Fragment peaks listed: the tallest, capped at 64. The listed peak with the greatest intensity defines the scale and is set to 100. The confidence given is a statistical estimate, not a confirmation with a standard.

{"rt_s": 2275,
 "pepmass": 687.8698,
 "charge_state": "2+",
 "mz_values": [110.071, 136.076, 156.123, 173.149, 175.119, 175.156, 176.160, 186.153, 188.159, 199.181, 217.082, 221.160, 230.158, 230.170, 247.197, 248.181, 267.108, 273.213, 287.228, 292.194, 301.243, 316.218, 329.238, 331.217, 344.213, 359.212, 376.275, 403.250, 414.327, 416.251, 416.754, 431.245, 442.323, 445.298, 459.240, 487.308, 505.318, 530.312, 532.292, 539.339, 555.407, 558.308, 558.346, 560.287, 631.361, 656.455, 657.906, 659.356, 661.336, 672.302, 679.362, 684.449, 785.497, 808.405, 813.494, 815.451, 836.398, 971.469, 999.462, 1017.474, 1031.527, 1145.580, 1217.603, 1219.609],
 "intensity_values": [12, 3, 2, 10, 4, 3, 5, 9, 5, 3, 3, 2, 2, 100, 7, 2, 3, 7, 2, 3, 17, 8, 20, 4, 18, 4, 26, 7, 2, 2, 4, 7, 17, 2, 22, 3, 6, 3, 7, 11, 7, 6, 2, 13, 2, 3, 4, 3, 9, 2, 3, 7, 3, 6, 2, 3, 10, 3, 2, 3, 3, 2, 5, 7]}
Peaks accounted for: 136.08 immonium Y; 230.17 whole tag; 316.22 a1; 344.21 b1; 376.28 y1; 403.25 a2; 431.25 b2; 532.29 a3; 539.34 y2; 560.29 b3; 672.30 b4-17; 679.36 precursor-17^2; 808.41 a5; 815.45 y4; 836.40 b5; 971.47 a6; 999.46 b6; 1031.53 y6
First choice: [TMT6plex]-NSEEFYK[TMT6plex] (0.90)
Modifications: a TMT 6/10/11-plex tag on the N-terminus and a TMT 6/10/11-plex tag on K7
Formula: C57[13C]8H97N11[15N]2O19
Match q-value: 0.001
Order not fixed by the main ion series: E4-F5

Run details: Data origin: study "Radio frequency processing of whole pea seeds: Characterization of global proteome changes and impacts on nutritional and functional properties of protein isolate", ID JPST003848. The sample under study is from Lathyrus oleraceus subsp. oleraceus. Sample conditions: material: seed protein isolate. The protein sample was treated with trypsin for digestion. The instrument was Q Exactive, and the fragmentation method was HCD.